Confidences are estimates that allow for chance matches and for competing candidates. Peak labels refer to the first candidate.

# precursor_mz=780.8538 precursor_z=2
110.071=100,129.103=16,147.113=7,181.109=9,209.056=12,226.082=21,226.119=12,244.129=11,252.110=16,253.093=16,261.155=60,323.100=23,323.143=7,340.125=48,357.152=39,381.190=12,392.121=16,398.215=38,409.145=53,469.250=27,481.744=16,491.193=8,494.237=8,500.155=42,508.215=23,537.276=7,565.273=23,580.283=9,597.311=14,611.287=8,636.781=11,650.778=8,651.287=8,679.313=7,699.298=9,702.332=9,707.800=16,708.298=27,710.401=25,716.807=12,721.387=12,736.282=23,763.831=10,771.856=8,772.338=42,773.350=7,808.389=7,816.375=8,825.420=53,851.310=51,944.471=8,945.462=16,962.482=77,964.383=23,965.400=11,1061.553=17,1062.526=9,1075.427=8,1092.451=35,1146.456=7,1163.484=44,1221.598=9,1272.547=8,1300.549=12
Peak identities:
imm. H: 110.07
y8+: 962.48
y2+: 261.16
y7+: 825.42
b7+: 851.31
b3+: 340.13
b10+: 1163.48
b4+: 500.16
p-NH3++: 772.34
y3+: 398.22
b9+: 1092.45
b12++ isotope: 708.30
y4+: 469.25
y6+: 710.40
b8+: 964.38
b3-NH3+: 323.10
b6+: 736.28
b2+: 226.08
y9+: 1061.55
y1-H2O+: 129.10
internal HN: 252.11
b12++: 707.80
y8++: 481.74
y8-NH3+: 945.46
internal HD: 253.09
y5+: 597.31
y3-NH3+: 381.19
b2-NH3+: 209.06
b11+: 1300.55
y2-NH3+: 244.13
y5-NH3+: 580.28
a11+: 1272.55
internal HDLQ: 494.24
y10++: 611.29
y8-H2O+: 944.47
b9-NH3+: 1075.43
b11++: 650.78
p-H2O++: 771.86
y1+: 147.11
y7-NH3+: 808.39
b10-NH3+: 1146.46
Hits:
1) QD(-h2o)NC(cam)VHDLQAHNK, highly likely, 85%
Chemical formula: C63H97N23O22S | Precursor mass error: +2.0 ppm | Share of listed intensity explained: 76% | Backbone bonds with an ion: 11 of 12 | Source protein: F-box-like/WD repeat-containing protein TBL1XR1 (Tbl1xr1, Q8BHJ5) | Residues: 380-392

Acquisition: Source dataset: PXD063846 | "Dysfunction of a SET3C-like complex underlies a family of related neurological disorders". Taxonomy: Mus musculus. The sample: strain: Flp-In T-REx 293; material: cells; genotype: TBLR1 knockout; treatment: bait: wild-type TBLR1-mCherry. Enzyme used for proteolysis: trypsin. Method used for fragmentation: HCD.